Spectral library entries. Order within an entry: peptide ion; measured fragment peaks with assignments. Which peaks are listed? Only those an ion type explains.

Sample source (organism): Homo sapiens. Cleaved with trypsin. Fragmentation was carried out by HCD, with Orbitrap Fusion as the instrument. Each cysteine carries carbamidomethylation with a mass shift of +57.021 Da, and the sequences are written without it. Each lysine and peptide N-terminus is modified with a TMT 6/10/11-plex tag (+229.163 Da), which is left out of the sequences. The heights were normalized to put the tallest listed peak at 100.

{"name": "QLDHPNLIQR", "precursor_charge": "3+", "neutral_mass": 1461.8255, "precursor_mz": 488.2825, "mz": [110.071,158.092,175.119,184.108,212.103,230.170,286.151,303.177,325.187,358.229,362.204,370.724,416.262,467.751,482.281,482.611,524.294,529.346,586.340,626.362,643.389,695.405,705.390,723.401,740.442], "intensity": [42,4,22,3,13,14,5,9,8,12,14,24,15,11,3,4,5,23,100,7,41,16,6,35,56], "ion": ["imm(H)","y1-NH3","y1","int PN-CO","int PN","cleaved tag","y2-NH3","y2","int PNL","b1","b4 2+","y6 2+","y3","b6 2+","p-H2O 3+","p-NH3 3+","b7 2+","y4","b3","y5-NH3","y5","a4","b4-H2O","b4","y6"]}
Probability: 99%

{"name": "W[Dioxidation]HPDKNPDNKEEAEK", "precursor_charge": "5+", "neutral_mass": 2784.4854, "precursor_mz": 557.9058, "mz": [110.071,213.087,230.170,235.119,293.152,376.275,423.565,448.239,505.319,506.611,554.302,554.501,554.703,554.903,555.105,567.288,576.356,585.295,596.354,601.351,634.843,653.375,663.713,684.388,702.056,705.399,710.887,716.377,734.406,759.415,816.433,834.439,896.474], "intensity": [34,8,45,6,38,27,11,100,20,8,9,13,9,9,6,7,27,50,13,7,17,43,15,18,14,21,14,9,46,44,9,12,7], "ion": ["imm(H)","int PD","cleaved tag","int HP","b2 2+","y1","b6 3+","b1","y2","y9 3+","p-H2O 5+","p-NH3 5+","p-NH3 5+ 13C","p-NH3 5+ 13C2","p-NH3 5+ 13C3","b2-H2O","y3","b2","y6 2+","int NKE","b6 2+","y7 2+","y11 3+","int PDKN","y12 3+","y4","y8 2+","int DNKE","y13 3+","y9 2+","y10 2+","y5","int PDKNPD"]}
Probability: 90%